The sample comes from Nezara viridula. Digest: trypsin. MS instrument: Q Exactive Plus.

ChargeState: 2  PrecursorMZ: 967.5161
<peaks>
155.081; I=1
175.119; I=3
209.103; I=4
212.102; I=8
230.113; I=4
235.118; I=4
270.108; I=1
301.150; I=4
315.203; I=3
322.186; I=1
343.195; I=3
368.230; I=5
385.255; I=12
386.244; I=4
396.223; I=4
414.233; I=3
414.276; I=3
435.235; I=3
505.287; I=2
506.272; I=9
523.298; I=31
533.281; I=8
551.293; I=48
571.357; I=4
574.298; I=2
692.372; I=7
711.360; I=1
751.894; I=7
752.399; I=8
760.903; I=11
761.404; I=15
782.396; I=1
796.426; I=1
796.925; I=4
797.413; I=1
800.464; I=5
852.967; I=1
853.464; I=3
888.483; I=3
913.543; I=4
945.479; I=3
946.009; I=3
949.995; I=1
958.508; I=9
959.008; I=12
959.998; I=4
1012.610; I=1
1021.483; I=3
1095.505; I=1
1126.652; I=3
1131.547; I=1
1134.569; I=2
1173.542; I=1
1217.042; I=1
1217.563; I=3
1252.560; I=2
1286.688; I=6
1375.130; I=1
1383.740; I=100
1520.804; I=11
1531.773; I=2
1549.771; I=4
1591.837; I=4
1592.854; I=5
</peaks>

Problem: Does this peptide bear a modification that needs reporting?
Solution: Yes, it bears carbamidomethylation on C8.

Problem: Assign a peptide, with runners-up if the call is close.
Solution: {"GTALAHPC(cam)NVLTQSVPIR": 0.99}

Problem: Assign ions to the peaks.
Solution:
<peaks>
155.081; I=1 [none]
175.119; I=3 [y1]
209.103; I=4 [internal-AH]
212.102; I=8 [b3-H2O]
230.113; I=4 [b3]
235.118; I=4 [internal-HP]
270.108; I=1 [none]
301.150; I=4 [none]
315.203; I=3 [a4]
322.186; I=1 [internal-LAH]
343.195; I=3 [b4]
368.230; I=5 [y3-NH3]
385.255; I=12 [y3]
386.244; I=4 [none]
396.223; I=4 [b5-H2O]
414.233; I=3 [b5]
414.276; I=3 [none]
435.235; I=3 [none]
505.287; I=2 [none]
506.272; I=9 [none]
523.298; I=31 [a6]
533.281; I=8 [b6-H2O]
551.293; I=48 [b6]
571.357; I=4 [y5]
574.298; I=2 [none]
692.372; I=7 [y12^2]
711.360; I=1 [none]
751.894; I=7 [y13-H2O^2]
752.399; I=8 [y13-NH3^2]
760.903; I=11 [y13^2]
761.404; I=15 [y13^2 isotope]
782.396; I=1 [none]
796.426; I=1 [y14^2]
796.925; I=4 [none]
797.413; I=1 [none]
800.464; I=5 [y7]
852.967; I=1 [y15^2]
853.464; I=3 [none]
888.483; I=3 [y16^2]
913.543; I=4 [y8]
945.479; I=3 [none]
946.009; I=3 [none]
949.995; I=1 [none]
958.508; I=9 [precursor-H2O^2]
959.008; I=12 [precursor-NH3^2]
959.998; I=4 [none]
1012.610; I=1 [y9]
1021.483; I=3 [b10]
1095.505; I=1 [none]
1126.652; I=3 [y10]
1131.547; I=1 [none]
1134.569; I=2 [b11]
1173.542; I=1 [none]
1217.042; I=1 [none]
1217.563; I=3 [none]
1252.560; I=2 [none]
1286.688; I=6 [y11]
1375.130; I=1 [none]
1383.740; I=100 [y12]
1520.804; I=11 [y13]
1531.773; I=2 [b15-H2O]
1549.771; I=4 [b15]
1591.837; I=4 [y14]
1592.854; I=5 [y14 isotope]
</peaks>

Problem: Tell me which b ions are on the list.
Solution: b3, b4, b5, b6, b10, b11 and b15.

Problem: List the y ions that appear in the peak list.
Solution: y1, y3, y5, y7, y8, y9, y10, y11, y12, y13, y14, y15 and y16.

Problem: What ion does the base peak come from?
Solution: Ion: y12. m/z: 1383.740. Corresponds to the last 12 residues (PCNVLTQSVPIR), charge 1+.

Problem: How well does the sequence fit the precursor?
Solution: The expected m/z is 967.5175, making the error -1.4 ppm.